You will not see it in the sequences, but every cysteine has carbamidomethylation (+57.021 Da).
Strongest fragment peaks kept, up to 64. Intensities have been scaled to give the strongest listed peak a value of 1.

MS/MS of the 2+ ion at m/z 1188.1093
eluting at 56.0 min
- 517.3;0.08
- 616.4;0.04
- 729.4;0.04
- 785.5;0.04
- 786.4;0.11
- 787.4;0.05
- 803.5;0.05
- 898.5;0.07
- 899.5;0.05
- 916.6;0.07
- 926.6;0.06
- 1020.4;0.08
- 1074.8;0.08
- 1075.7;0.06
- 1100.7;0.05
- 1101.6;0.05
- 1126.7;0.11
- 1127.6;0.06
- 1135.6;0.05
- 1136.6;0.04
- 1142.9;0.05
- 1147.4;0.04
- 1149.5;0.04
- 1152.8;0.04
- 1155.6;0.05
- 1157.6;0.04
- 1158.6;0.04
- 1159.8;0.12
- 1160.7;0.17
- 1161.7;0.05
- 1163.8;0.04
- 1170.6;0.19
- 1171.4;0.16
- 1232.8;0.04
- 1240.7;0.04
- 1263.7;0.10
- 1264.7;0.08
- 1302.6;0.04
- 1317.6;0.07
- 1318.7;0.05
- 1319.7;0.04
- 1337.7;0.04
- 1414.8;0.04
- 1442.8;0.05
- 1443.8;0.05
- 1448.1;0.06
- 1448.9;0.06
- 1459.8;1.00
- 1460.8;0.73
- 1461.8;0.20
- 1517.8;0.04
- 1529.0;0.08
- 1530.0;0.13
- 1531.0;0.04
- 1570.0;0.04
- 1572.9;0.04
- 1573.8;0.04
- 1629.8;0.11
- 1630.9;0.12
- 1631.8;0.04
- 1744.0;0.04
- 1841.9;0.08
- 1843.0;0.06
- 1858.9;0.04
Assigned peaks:
517.3  y(4)+
926.6  y(7)+
1126.7  y(9)+
1263.7  y(10)+
1459.8  y(12)+
1572.9  y(13)+
1629.8  y(14)+
1074.8  y(18)++
803.5  b(7)+
916.6  b(8)+
1744.0  b(15)+
1858.9  b(16)+
1442.8  y(12)-NH3+
616.4  b(5)-NH3+
729.4  b(6)-NH3+
785.5  b(7)-H2O+
786.4  b(7)-NH3+
898.5  b(8)-H2O+
1232.8  b(11)-NH3+
1841.9  b(16)-NH3+
787.4  b(7)-NH3+ isotope
1127.6  y(9)+ isotope
1264.7  y(10)+ isotope
1443.8  y(12)-NH3+ isotope
1460.8  y(12)+ isotope
1573.8  y(13)+ isotope
1630.9  y(14)+ isotope
1843.0  b(16)-NH3+ isotope
Top hit: QVFEELGIPVHSIFFDNVER 0.99
Chemical formula: C110H163N27O32
Intensity explained: 59%
Protein's organism: Chlamydomonas reinhardtii

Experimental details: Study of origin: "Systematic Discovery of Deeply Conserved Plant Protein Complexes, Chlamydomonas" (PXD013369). Taxonomy: Chlamydomonas reinhardtii. Co-fractionation mass spectrometry (CF-MS) of Chlamydomonas reinhardtii native protein extracts, used to find conserved plant protein complexes. Whole-organism extract of strain UTEX 90 was separated by size exclusion and by ion exchange chromatography. An attempted nuclear extract of the cell-wall-less strain UTEX 2337 was separated by size exclusion. Each fraction was analysed by LC-MS/MS. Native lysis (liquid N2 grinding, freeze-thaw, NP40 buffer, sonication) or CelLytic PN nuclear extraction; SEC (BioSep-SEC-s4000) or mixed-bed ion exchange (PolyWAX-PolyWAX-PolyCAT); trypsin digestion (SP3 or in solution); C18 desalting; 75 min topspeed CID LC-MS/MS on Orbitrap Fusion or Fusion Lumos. Sample details: run type: fraction series; material: whole cells; fraction: 50. Digestion: trypsin. Fragmentation: CID. MS2 resolution: low (0.5 m/z tolerance).